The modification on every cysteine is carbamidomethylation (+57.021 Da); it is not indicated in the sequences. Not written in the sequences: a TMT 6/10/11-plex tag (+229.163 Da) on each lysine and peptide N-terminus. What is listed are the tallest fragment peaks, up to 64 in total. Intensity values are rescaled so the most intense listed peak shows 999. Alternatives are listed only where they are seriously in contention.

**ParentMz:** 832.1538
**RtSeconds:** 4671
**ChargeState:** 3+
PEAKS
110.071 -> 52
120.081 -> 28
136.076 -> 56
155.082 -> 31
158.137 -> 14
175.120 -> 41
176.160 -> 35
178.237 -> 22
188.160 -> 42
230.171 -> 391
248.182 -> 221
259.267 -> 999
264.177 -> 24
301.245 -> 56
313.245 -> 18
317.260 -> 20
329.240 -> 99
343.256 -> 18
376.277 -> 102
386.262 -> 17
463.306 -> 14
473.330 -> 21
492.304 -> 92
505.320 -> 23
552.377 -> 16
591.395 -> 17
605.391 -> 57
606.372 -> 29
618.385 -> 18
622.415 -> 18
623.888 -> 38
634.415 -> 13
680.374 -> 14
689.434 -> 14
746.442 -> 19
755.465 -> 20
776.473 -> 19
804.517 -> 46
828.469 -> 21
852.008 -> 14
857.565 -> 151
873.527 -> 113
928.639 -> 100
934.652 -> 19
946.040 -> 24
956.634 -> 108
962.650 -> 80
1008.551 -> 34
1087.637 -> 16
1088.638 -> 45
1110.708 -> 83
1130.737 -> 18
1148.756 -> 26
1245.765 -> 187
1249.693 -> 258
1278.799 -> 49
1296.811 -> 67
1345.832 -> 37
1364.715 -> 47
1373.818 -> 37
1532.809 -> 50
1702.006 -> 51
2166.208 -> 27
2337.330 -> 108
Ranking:
1) VYIKPAN[Deamidated]GALGTGIYQLTR [firm]
PTMs: deamidation on N7 | Molecular formula: C109[13C]8H190N26[15N]2O31 | Explained intensity: 37% | Backbone bonds with an ion: 11 of 18 | Protein match: Endospore coat-associated protein YheD (yheD, O07545) | Protein positions: 235-253 | Order not shown by the fragments: P5-A6, G8-A9, G11-G13, Y15-T18
Peak assignments: y1 +R = 175.12 | y5 = 680.37 | y9 = 1008.55 | y12 +GAL = 1249.69 | y13 +N[Deamidated] = 1364.72 | y15 +PA = 1532.81 | y18 +YIK = 2166.21 | b1 +V = 329.24 | b2 +Y = 492.30 | b3 +I = 605.39 | b4 +K = 962.65 | b6 +PA = 1130.74 | b7 +N[Deamidated] = 1245.77 | b9 +GA = 1373.82 | b13 = 1702.01 | a1 = 301.25 | a4 = 934.65 | a9 = 1345.83 | int YIK = 634.42 | immonium Y = 136.08 | tag ion = 230.17

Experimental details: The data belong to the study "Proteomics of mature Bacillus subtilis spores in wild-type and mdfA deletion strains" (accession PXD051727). The sample comes from Bacillus subtilis PY79. The sample: strain: PY79; material: mature spores; extract: high pH reversed-phase peptide fraction; fraction: 7. Digestion was done with trypsin. Acquisition instrument: Orbitrap Fusion.